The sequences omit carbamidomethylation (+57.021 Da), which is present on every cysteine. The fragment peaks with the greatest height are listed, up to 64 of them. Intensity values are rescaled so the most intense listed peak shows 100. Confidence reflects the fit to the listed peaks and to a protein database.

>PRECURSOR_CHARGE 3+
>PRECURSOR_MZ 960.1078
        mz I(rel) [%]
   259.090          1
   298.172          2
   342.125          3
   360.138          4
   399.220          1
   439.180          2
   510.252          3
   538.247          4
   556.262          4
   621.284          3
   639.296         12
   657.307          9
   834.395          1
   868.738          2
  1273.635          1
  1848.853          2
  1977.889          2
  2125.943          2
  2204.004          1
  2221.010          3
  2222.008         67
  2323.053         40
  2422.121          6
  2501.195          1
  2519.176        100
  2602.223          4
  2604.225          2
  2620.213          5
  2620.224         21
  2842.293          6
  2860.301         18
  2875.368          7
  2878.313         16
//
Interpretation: EETPVTPFEESTEEEREQEEAAALK [0.90]
Mods: none
Monoisotopic mass: 2877.3040 Da
Error: -0.8 ppm
Explained intensity: 84%
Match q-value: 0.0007
Protein's organism: Mus musculus
Neutral mass: 2877.302 Da
Peaks accounted for: 1273.635 is y(11); 1848.853 is y(16); 1977.889 is y(17); 2222.008 is y(19); 2323.053 is y(20); 2422.121 is y(21); 2519.176 is y(22); 2620.224 is y(23); 259.090 is b(2); 360.138 is b(3); 556.262 is b(5); 657.307 is b(6); 2204.004 is y(19)-18; 2602.223 is y(23)-18; 342.125 is b(3)-18; 439.180 is b(4)-18; 538.247 is b(5)-18; 639.296 is b(6)-18; 2878.313 is p; 399.220 is int. TPVT

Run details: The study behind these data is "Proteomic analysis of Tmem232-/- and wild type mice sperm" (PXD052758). Derived from Mus musculus. Recorded for this sample: material: sperm from caudal epididymis; time: 8 weeks old; multiplexed genotypes: Tmem232 knockout and wild type. The enzyme used for digestion was trypsin. Instrument for these spectra: timsTOF Pro. These are deconvoluted peaks, so an ion of higher charge, the precursor included, can appear at its 1+ m/z.